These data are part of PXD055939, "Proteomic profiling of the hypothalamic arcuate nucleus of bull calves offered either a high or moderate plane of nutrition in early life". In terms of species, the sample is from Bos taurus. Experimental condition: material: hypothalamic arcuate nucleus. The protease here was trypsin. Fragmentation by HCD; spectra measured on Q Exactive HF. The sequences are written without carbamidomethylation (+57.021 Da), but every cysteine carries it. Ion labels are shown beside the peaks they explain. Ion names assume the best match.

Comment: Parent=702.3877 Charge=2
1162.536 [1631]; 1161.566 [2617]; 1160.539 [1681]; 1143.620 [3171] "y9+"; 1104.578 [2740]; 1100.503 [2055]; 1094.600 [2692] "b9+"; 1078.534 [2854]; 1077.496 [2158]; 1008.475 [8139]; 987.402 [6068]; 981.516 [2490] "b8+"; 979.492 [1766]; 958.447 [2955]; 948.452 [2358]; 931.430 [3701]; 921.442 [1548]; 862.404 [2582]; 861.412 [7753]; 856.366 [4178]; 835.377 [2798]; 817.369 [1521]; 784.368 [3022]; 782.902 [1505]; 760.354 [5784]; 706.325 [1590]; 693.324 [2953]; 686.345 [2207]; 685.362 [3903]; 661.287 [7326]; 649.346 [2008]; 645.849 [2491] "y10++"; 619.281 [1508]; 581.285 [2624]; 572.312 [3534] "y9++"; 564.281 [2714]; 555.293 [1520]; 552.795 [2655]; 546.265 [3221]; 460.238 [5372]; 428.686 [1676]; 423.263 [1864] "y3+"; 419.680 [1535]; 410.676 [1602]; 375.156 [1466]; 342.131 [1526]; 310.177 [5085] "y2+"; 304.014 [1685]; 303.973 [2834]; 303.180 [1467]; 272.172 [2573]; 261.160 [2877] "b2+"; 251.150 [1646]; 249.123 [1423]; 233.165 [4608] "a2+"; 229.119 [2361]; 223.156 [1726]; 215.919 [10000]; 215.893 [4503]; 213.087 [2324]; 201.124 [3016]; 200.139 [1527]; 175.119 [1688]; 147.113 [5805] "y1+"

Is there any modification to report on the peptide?
No reportable modification.

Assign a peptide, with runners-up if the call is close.
LFNQEHLVIYK
Posterior probability: 0.99

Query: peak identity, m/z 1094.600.
m/z 1094.600 = b9+; the first 9 residues (LFNQEHLVI), charge 1+.

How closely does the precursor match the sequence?
m/z calculated: 702.3877. Resulting error: 0.0 ppm.

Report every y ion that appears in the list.
y1, y2, y3, y9 and y10.